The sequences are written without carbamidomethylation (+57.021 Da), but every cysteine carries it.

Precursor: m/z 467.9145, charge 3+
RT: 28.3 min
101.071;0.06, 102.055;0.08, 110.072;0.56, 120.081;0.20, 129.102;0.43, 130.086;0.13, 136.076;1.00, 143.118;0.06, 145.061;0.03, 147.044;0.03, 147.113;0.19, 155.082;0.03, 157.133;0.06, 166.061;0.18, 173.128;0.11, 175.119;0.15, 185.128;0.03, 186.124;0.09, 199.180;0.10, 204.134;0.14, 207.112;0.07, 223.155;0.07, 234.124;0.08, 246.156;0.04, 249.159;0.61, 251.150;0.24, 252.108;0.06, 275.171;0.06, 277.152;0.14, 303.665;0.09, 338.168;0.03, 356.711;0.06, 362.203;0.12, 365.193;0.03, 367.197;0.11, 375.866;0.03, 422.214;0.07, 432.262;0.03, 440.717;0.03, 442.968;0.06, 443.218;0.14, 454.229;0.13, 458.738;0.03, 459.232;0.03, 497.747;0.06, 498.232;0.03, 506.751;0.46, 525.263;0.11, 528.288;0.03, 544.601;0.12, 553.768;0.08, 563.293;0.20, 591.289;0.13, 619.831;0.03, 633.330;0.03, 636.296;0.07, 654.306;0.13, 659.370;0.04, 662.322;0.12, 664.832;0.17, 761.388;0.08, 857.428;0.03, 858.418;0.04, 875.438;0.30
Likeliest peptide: YIIHNVAHSYGK - 0.99
Matched intensity: 67%
Cleavages seen: 11 of 11
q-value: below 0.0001
Order not shown by the fragments: none
Identified fragments:
101.071;0.06 (?), 102.055;0.08 (?), 110.072;0.56 (immonium H), 120.081;0.20 (?), 129.102;0.43 (y1-H2O), 130.086;0.13 (y1-NH3), 136.076;1.00 (immonium Y), 143.118;0.06 (?), 145.061;0.03 (?), 147.044;0.03 (?), 147.113;0.19 (y1), 155.082;0.03 (?), 157.133;0.06 (?), 166.061;0.18 (?), 173.128;0.11 (?), 175.119;0.15 (?), 185.128;0.03 (?), 186.124;0.09 (y2-H2O), 199.180;0.10 (?), 204.134;0.14 (y2), 207.112;0.07 (?), 223.155;0.07 (internal-IH-CO), 234.124;0.08 (?), 246.156;0.04 (?), 249.159;0.61 (a2), 251.150;0.24 (internal-IH), 252.108;0.06 (internal-HN), 275.171;0.06 (?), 277.152;0.14 (b2), 303.665;0.09 (?), 338.168;0.03 (y9+++), 356.711;0.06 (?), 362.203;0.12 (?), 365.193;0.03 (internal-IHN), 367.197;0.11 (y3), 375.866;0.03 (y10+++), 422.214;0.07 (internal-HNVA), 432.262;0.03 (?), 440.717;0.03 (?), 442.968;0.06 (?), 443.218;0.14 (?), 454.229;0.13 (y4), 458.738;0.03 (?), 459.232;0.03 (?), 497.747;0.06 (y9-H2O++), 498.232;0.03 (y9-NH3++), 506.751;0.46 (y9++), 525.263;0.11 (?), 528.288;0.03 (?), 544.601;0.12 (?), 553.768;0.08 (?), 563.293;0.20 (y10++), 591.289;0.13 (y5), 619.831;0.03 (y11++), 633.330;0.03 (?), 636.296;0.07 (?), 654.306;0.13 (?), 659.370;0.04 (?), 662.322;0.12 (y6), 664.832;0.17 (?), 761.388;0.08 (y7), 857.428;0.03 (y8-H2O), 858.418;0.04 (y8-NH3), 875.438;0.30 (y8)

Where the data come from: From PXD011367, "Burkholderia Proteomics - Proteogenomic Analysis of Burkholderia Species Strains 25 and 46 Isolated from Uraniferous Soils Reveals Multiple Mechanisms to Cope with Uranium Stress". The origin of the sample is Burkholderia sp. H5.7(2011). Cell pellets lysed in SDS buffer with freeze-thaw and bead beating; SDS-PAGE lanes cut into four sections, in-gel trypsin digestion; nanoLC C18 60 min gradient, Q Exactive HF data-dependent MS/MS; three technical replicates. Recorded for this sample: strain: SRS-46; genome: SAMN08567954; material: cells; treatment: uranyl nitrate; dose: 1000 µM uranium; time: 1 day; medium: 4 M medium with 0.04% yeast extract. Cleaved with trypsin.